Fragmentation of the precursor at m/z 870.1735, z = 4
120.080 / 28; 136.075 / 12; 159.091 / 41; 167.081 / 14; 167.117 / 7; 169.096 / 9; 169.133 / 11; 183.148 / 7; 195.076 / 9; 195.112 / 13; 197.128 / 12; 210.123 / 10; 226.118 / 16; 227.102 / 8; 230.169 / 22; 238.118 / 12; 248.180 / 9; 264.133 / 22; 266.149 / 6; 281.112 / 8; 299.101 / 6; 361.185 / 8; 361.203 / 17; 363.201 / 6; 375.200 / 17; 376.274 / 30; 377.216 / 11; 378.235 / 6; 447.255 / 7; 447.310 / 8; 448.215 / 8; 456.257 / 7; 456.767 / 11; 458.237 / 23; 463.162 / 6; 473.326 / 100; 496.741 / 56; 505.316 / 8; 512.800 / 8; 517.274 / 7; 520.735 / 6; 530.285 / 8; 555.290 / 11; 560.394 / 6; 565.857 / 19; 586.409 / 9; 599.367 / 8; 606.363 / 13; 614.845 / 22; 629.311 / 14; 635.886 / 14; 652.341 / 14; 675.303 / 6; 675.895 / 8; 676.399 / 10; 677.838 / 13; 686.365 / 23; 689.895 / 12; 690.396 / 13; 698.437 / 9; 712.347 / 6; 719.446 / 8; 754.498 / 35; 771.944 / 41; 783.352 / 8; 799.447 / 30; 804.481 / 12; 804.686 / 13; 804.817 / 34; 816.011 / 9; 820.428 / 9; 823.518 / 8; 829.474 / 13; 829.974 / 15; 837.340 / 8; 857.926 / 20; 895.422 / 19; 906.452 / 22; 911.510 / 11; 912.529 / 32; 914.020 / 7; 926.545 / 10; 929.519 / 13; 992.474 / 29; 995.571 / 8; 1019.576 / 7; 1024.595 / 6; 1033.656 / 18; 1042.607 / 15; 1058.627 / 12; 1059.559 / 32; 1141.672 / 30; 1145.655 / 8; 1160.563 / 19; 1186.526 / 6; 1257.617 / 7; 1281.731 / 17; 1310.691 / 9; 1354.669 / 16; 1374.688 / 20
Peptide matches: {"[TMT6plex]-INNDLLM[Oxidation]WEPPPPPPS[Phospho]PPPAPPSSFQSSR": 0.90}
Mods: a TMT 6/10/11-plex tag on the N-terminus, oxidation on M7 and phosphorylation on S16
Error: -0.9 ppm
Protein match: Autophagy-related protein 2 homolog A (atg2a, A0A0R4IKT5)
Interpreted peaks: y8 (895.422), y8++ (448.215), y9 (992.474), y9++ (496.741), y11 (1160.563), y12 (1257.617), y12++ (629.311), y13 (1354.669), y13++ (677.838), b4 (686.365), b5 (799.447), b6 (912.529), b7 (1059.559), b9 (1374.688), y14-H3PO4++ (712.347), y17-H3PO4++ (857.926), y18-H3PO4++ (906.452), b7-CH4SO (995.571), b9-CH4SO (1310.691), int PPA (266.149), int PPPA (363.201), int M[Oxidation]WE (463.162), Imm-F (120.080), Imm-W (159.091), intact tag (230.169)

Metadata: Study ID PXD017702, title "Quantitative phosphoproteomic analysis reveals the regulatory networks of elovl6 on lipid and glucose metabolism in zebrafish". The sample was sourced from Danio rerio. Protease for the digest: trypsin. MS2 spectra: HCD, acquired on Q Exactive Plus.